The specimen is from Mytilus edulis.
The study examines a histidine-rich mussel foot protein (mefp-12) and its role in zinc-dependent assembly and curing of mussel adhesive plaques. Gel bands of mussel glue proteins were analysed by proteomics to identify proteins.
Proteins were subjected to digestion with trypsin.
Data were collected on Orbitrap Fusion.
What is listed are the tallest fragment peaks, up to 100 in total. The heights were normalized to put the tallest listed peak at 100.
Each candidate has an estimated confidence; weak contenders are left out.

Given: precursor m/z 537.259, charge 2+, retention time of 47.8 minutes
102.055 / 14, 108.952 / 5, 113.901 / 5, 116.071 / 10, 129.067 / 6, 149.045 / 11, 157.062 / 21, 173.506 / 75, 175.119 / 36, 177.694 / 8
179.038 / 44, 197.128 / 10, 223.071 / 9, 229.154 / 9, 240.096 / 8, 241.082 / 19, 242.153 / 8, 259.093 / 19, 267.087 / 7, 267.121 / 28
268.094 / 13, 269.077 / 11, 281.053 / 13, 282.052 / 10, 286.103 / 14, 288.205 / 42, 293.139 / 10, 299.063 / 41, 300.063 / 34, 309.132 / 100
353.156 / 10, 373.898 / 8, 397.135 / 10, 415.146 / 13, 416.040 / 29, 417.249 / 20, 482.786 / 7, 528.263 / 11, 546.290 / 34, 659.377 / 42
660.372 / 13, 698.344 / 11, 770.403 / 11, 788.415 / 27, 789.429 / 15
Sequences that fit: {"(+27.99)-QEELEEIR": "strong, 85%"}
Calculated monoisotopic mass: 1072.5037 Da; Matched intensity: 36%; Bonds covered: 7 of 7; Organism: Mytilus edulis; Neutral mass: 1072.503 Da; Order taken from the database: none
Peak identities:
y5: 659.377
y2: 288.205
y1: 175.119
y4: 546.290
y6: 788.415
b1: 157.062
y3: 417.249
imm. E: 102.055
b2: 286.103
b3: 415.146
b2-H2O: 268.094
parent-H2O^2+: 528.263
y6-H2O: 770.403
b2-NH3: 269.077
b3-H2O: 397.135
a1: 129.067